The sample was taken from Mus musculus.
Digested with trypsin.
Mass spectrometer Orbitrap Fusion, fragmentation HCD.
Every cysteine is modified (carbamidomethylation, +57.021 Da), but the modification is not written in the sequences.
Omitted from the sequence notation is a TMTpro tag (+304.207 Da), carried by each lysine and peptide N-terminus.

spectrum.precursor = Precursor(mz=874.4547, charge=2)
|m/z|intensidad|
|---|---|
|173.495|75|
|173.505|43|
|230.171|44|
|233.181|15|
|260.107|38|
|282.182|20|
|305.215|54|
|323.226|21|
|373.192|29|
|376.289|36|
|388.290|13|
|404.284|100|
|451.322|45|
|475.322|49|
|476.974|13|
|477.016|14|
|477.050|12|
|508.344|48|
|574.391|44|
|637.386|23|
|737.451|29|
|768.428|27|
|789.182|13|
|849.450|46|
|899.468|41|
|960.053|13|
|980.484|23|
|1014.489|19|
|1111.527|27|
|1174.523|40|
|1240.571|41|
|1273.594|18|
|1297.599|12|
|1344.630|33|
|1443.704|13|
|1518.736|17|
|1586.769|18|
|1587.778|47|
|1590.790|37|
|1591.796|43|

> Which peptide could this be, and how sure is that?
VAVCDMMEGK
P(correct): 0.99

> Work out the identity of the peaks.
260.107 [int. VC], 305.215 [intact tag], 376.289 [a1], 404.284 [b1], 451.322 [y1], 475.322 [b2], 508.344 [y2], 574.391 [b3], 637.386 [y3], 768.428 [y4], 849.450 [b5], 899.468 [y5], 980.484 [b6], 1014.489 [y6], 1111.527 [b7], 1174.523 [y7], 1240.571 [b8], 1273.594 [y8], 1297.599 [b9], 1344.630 [y9]

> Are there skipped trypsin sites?
Count: 0.

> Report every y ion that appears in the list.
y1, y2, y3, y4, y5, y6, y7, y8 and y9.

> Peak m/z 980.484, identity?
mz=980.484; ion=b6; description=the first 6 residues (VAVCDM), charge 1+

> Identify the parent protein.
Ubiquitin-conjugating enzyme E2 Z (Ube2z, Q3UE37), residues 253 to 262.